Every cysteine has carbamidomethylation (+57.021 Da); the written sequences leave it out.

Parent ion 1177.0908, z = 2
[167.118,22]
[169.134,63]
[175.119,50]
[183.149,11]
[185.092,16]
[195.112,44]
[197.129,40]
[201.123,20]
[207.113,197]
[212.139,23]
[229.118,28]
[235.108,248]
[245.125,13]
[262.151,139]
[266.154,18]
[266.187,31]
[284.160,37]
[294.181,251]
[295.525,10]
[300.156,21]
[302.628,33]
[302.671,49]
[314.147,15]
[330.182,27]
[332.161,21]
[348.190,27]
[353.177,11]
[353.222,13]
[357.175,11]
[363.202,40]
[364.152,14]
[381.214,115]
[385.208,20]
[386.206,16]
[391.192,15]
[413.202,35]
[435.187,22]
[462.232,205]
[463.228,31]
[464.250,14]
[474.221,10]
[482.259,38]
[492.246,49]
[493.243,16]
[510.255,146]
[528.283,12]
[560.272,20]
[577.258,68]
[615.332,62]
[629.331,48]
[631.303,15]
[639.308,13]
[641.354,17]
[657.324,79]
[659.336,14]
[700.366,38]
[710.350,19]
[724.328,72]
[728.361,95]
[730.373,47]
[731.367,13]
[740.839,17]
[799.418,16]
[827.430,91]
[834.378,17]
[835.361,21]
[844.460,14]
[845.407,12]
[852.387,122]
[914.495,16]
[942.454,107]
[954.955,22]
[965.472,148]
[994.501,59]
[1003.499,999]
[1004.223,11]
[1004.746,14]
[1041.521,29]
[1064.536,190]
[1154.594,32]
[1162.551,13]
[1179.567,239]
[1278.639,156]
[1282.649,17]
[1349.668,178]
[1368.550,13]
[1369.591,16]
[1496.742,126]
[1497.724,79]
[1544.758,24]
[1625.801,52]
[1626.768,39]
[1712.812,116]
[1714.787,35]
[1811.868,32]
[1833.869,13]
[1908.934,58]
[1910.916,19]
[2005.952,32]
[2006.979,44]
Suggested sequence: SFIPPVSEFAVDVIQFDAESR (very strong, 99%)
Theoretical neutral mass: 2352.1638 Da | Precursor mass error: +1.4 ppm | Share of listed intensity explained: 73% | Bond coverage: 19 of 20 | Source protein: Probable mannose-6-phosphate isomerase (PMIH, Q9GP38) | Residues: 340-360 | Organism: Echinococcus multilocularis | Measured neutral mass: 2352.167 Da | Order not shown by the fragments: S1-F2
Annotation: 175.119: y1; 262.151: y2; 391.192: y3; 462.232: y4; 577.258: y5; 724.328: y6; 852.387: y7; 965.472: y8; 1064.536: y9; 1179.567: y10; 1278.639: y11; 1349.668: y12; 1496.742: y13; 1625.801: y14; 1712.812: y15; 1811.868: y16; 1908.934: y17; 1003.499: y18++; 235.108: b2; 348.190: b3; 245.125: y2-NH3; 834.378: y7-H2O; 835.361: y7-NH3; 1162.551: y10-NH3; 631.303: y11-NH3++; 994.501: y18-H2O++; 330.182: b3-H2O; 207.113: a2; 167.118: internal-PP-CO; 169.134: internal-PV-CO; 195.112: internal-PP; 197.129: internal-PV; 284.160: internal-PVS; 294.181: internal-PPV; 364.152: internal-SEF; 381.214: internal-PPVS; 385.208: internal-AVDV; 413.202: internal-PVSE; 435.187: internal-SEFA; 510.255: internal-PPVSE; 560.272: internal-PVSEF; 657.324: internal-PPVSEF

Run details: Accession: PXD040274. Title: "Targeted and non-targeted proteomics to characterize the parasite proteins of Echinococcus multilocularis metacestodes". The analysed material came from Echinococcus multilocularis. Sample details: material: metacestode vesicle tissue; method: nanoLC C18, Q Exactive, data-dependent label-free. Proteins were digested with trypsin. How were the ions fragmented? By HCD.